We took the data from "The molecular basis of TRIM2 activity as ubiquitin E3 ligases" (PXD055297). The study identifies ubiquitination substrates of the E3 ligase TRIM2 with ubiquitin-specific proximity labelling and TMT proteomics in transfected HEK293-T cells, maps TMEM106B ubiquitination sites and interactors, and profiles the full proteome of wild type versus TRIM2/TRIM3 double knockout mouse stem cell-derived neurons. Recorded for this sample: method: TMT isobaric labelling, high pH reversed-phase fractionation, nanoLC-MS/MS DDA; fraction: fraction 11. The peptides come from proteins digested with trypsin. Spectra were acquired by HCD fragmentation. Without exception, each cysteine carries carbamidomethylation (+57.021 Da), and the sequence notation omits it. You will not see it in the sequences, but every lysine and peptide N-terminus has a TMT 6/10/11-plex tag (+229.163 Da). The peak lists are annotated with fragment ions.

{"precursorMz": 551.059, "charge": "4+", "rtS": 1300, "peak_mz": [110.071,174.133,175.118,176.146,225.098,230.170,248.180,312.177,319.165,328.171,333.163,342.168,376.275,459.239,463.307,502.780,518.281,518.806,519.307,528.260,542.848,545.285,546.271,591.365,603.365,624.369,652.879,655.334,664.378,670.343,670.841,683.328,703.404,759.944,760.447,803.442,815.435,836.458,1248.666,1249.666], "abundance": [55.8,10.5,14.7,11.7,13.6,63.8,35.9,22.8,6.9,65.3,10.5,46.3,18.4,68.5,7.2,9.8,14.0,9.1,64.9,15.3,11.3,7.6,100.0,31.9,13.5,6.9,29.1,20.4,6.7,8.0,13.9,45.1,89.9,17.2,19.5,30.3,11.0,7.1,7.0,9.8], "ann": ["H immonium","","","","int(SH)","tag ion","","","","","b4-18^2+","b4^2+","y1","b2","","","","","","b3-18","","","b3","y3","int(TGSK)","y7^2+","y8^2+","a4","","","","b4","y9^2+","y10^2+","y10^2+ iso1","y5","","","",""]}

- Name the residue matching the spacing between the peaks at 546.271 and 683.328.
  The observed gap, 137.057, agrees with the residue mass of histidine (H), 137.059.

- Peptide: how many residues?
  Residue count: 14.

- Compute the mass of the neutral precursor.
  2200.207 Da; that is (m/z − 1.00728) times 4.

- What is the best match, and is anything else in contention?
  NDSHITGSKPDSQK
Conf.: 0.99

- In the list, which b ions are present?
  b2, b3 and b4.

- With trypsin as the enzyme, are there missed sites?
  None.

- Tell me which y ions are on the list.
  y1, y3, y5, y7, y8, y9 and y10.